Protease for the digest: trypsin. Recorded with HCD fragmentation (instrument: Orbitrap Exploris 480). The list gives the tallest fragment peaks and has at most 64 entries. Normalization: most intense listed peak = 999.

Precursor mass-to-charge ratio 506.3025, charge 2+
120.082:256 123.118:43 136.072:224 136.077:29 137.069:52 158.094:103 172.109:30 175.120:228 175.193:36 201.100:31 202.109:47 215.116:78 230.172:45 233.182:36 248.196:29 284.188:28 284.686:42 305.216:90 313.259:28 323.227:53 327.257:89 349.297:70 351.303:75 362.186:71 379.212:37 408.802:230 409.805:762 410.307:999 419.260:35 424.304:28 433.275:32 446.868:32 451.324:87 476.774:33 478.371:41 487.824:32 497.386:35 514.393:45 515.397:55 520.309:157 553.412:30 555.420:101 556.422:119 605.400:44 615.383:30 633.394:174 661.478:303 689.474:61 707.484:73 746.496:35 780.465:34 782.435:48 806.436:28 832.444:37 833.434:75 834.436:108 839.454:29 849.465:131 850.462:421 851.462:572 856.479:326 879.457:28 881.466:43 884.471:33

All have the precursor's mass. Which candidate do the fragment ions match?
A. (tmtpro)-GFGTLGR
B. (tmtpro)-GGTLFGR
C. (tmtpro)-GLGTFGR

Candidate B. Matched b and y ion counts: 2 for A, 6 for B and 4 for C.

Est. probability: 90%
Fragment assignments:
m/z 120.082: immonium F
m/z 158.094: y_1-NH3
m/z 175.120: y_1
m/z 215.116: y_2-NH3
m/z 305.216: intact tag
m/z 362.186: y_3-NH3
m/z 379.212: y_3
m/z 419.260: b_2
m/z 520.309: b_3
m/z 605.400: a_4
m/z 615.383: b_4-H2O
m/z 633.394: b_4
m/z 780.465: b_5